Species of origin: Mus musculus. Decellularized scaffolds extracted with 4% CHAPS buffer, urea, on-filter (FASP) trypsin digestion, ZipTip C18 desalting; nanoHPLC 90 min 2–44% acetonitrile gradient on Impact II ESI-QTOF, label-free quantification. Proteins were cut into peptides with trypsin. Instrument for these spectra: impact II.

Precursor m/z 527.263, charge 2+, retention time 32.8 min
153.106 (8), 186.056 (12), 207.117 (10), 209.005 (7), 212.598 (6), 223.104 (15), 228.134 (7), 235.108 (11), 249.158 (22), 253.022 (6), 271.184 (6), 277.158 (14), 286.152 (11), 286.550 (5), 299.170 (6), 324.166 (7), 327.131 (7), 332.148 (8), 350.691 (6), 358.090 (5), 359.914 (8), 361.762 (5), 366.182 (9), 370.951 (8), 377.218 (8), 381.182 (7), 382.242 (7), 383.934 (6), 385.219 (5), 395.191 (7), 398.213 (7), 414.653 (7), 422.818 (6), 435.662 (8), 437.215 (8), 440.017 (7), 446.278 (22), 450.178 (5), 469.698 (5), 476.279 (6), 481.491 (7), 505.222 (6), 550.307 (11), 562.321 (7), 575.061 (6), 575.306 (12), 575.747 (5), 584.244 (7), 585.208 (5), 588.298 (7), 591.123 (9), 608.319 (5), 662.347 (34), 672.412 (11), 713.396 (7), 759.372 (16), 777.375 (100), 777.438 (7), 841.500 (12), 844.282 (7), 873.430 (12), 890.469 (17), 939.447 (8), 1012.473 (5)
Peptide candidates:
#1 YLDSEASIR (confidence 0.99)
PTMs: none; Elemental formula: C45H72N12O17; Calculated mass: 1052.5138 Da; Bonds covered: 5 of 8; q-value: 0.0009; Protein match: Laminin subunit alpha-5 (Lama5, Q61001); Location: 1171-1179; Species: Mus musculus; Measured neutral mass: 1052.511 Da; Order not fixed by the main ion series: A6-R9
Identified fragments: a2 249.158 | y2-17 271.184 | b2 277.158 | y8-17^2 437.215 | y4 446.278 | y5 575.306 | y6 662.347 | y7-18 759.372 | y7 777.375 | y8-17 873.430 | y8 890.469